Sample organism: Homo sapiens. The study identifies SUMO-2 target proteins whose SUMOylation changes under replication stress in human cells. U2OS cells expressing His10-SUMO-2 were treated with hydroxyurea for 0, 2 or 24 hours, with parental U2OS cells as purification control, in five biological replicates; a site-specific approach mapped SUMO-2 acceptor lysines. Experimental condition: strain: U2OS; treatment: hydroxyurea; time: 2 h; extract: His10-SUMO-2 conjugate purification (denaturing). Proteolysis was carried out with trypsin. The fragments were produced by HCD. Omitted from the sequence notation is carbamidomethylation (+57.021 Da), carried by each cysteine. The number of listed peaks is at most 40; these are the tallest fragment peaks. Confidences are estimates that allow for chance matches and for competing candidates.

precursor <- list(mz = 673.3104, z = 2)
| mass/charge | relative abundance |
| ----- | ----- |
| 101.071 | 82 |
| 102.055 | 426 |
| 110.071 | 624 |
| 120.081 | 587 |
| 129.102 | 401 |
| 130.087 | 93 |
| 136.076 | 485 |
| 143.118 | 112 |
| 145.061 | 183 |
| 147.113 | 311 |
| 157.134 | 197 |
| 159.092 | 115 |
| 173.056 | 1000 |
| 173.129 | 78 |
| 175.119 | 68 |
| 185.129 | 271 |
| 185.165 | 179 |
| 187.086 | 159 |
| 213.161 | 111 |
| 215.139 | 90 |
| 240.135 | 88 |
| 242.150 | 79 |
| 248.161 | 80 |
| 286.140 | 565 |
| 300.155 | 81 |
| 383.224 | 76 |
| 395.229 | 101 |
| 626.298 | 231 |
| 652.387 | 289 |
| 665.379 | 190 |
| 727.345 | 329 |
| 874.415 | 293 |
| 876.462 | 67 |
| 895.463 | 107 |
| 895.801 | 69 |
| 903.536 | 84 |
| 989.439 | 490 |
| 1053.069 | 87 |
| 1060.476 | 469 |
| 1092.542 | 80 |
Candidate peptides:
1) [Carbamyl]-ELADFTCAFTK: very strong
Molecular formula: C59H88N14O20S; Backbone bonds with an ion: 9 of 10; Neutral mass: 1344.606 Da; Order taken from the database: C7-A8
Peak identities:
173.056  b1
120.081  immonium F
286.140  b2
989.439  y8
1060.476  y9
102.055  immonium E
129.102  y1-18
727.345  y6
147.113  y1
874.415  y7
185.129  internal LA
626.298  y5
157.134  internal LA-28
145.061  a1
395.229  y3
130.087  y1-17
300.155  internal LAD
248.161  y2